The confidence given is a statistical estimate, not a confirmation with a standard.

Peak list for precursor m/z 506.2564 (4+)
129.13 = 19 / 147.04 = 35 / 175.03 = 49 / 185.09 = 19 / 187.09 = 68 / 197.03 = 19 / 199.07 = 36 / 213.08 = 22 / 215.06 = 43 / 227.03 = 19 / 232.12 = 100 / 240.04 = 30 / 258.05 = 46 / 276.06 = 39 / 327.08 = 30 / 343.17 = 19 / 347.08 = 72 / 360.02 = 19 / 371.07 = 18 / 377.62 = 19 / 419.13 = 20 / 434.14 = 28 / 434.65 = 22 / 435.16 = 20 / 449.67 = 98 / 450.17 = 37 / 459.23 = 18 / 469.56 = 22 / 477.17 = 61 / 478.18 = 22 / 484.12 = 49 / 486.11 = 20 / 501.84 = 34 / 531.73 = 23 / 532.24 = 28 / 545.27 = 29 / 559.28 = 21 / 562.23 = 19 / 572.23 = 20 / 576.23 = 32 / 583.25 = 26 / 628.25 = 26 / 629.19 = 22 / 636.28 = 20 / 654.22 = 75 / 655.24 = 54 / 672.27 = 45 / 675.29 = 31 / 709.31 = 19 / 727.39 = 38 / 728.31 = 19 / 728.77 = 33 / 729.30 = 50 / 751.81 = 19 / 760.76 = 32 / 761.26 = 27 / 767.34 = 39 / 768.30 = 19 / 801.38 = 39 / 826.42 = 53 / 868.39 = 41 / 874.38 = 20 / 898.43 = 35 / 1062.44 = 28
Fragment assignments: 232.12: y2; 654.22: y6; 347.08: y3; 484.12: y4; 175.03: y1 or b2; 258.05: b3-H2O; 868.39: y8; 767.34: y7; 276.06: b3; 147.04: a2; 501.84: precursor-H2O++++; 760.76: y14++; 545.27: y15+++; 1062.44: y10; 532.24: y10++; 628.25: b12++; 583.25: y5; 434.65: y8++; 559.28: b16+++; 874.38: y16++; 572.23: y11-H2O++; 636.28: y6-H2O; 751.81: y14-H2O++; 768.30: y7 13C; 371.07: b4-H2O
Suggested sequence: SSTIIPDM[+15.9949]VGHTIAVHN[+0.9840]GR (prob. 99%)
Modified residues: oxidation on M8 and deamidation on N17 | Calculated monoisotopic mass: 2021.0000 Da | Mass error: -1.7 ppm | Explained intensity: 42% | Cleavages seen: 11 of 18 | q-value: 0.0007 | Measured neutral mass: 2020.996 Da

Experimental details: This one is from Trichodesmium erythraeum IMS101. Conditions of this sample: strain: IMS101. Enzyme used for proteolysis: trypsin. Instrument for these spectra: Orbitrap Fusion. Fragment m/z values are accurate only to about 0.5.